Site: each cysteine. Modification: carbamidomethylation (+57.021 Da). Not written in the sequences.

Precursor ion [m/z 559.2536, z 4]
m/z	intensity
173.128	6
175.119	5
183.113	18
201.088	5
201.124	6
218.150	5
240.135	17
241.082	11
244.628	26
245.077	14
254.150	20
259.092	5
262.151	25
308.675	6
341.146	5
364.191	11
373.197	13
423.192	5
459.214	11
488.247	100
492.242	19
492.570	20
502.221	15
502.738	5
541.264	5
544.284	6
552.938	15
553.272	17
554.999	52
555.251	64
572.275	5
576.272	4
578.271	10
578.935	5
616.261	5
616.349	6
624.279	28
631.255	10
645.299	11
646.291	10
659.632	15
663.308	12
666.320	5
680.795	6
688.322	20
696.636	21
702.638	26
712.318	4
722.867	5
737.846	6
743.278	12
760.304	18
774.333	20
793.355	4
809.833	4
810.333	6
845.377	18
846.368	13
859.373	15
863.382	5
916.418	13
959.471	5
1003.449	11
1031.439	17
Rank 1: KEEDEEVKDEEEEKPESR, 0.99
Calculated mass: 2232.9870 Da; Explained intensity: 64%; Bond coverage: 14 of 17; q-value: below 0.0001; Taxon: Nezara viridula; Measured neutral mass: 2232.985 Da
Annotated peaks:
  175.119 y1
  240.135 b2-H2O
  241.082 internal EE-H2O
  244.628 y4++
  245.077 internal ED
  259.092 internal EE
  262.151 y2
  308.675 y5++
  364.191 y6-H2O++
  373.197 y6++
  459.214 y11+++
  488.247 y4
  492.242 y12+++
  502.221 b4
  554.999 p-NH3++++
  555.251 p-NH3++++ isotope
  578.271 y14+++
  616.261 b10++
  616.349 y5
  624.279 y10++
  631.255 b5
  659.632 y16+++
  680.795 b11++
  688.322 y11++
  702.638 y17+++
  737.846 y12++
  743.278 b6-NH3
  760.304 b6
  809.833 b13++
  810.333 b13++ isotope
  859.373 b7

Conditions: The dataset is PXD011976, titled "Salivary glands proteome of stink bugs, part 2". Taxon: Nezara viridula. Salivary glands from four mature females dissected, crushed and sonicated in extraction buffer; reduced, alkylated, cleaned up with a 2D Clean-Up Kit, digested in solution with trypsin; LC-MS/MS on Q Exactive Plus, positive ion mode. Sample details: material: salivary glands; sex and stage: mature female; extract: soluble protein extract, trypsin digest. The proteins underwent trypsin digestion. Spectra from Q Exactive Plus.